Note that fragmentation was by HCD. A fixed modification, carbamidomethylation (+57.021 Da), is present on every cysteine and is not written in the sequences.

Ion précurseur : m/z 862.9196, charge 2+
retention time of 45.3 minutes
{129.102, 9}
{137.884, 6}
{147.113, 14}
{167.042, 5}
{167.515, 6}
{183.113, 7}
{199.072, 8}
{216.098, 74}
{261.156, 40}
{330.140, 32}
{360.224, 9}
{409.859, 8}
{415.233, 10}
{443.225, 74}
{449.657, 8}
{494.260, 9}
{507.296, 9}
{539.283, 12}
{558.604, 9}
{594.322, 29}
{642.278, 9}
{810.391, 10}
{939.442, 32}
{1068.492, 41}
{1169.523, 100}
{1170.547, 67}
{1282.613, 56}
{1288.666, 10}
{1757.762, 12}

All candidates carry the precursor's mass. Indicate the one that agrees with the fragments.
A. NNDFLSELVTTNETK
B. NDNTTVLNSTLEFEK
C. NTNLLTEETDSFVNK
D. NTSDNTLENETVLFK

NTNLLTEETDSFVNK (C).

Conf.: 0.99
Interpreted peaks:
129.102: y_1-H2O
147.113: y_1
199.072: b_2-NH3
216.098: b_2
261.156: y_2
330.140: b_3
360.224: y_3
415.233: a_4
443.225: b_4
507.296: y_4
539.283: b_5-NH3
594.322: y_5
810.391: y_7
939.442: y_8
1068.492: y_9
1169.523: y_10
1282.613: y_11